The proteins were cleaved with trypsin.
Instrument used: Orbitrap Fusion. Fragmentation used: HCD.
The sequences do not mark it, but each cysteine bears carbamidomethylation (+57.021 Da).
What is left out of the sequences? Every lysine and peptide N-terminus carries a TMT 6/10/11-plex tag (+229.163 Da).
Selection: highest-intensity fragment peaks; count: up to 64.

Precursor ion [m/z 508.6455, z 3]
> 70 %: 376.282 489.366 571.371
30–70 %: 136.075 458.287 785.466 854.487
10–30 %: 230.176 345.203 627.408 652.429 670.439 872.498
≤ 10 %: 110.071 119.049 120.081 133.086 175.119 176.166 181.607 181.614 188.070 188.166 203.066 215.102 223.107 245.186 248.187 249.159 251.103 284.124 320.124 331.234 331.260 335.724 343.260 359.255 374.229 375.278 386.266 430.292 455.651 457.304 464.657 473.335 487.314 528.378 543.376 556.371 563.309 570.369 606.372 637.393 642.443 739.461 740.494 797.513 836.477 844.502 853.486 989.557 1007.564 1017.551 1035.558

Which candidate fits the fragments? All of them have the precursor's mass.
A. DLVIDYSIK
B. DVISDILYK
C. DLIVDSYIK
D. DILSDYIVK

Option C: DLIVDSYIK. b and y ions matched in the spectrum: 10 for A, 4 for B, 13 for C and 4 for D.

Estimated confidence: confident, 99%
Peak assignments: y1 376.282 | y2 489.366 | b3 571.371 | immonium Y 136.075 | b2 458.287 | b5 785.466 | y5 854.487 | b4 670.439 | b6 872.498 | b1 345.203 | y3 652.429 | a3 543.376 | y4 739.461 | SY-CO internal 223.107 | a2 430.292 | VD internal 215.102 | b7-H2O 1017.551 | a6 844.502 | y1-NH3 359.255 | b7 1035.558 | a7 1007.564 | SY internal 251.103 | a4 642.443 | y5-H2O 836.477 | DS internal 203.066 | y2(2+) 245.186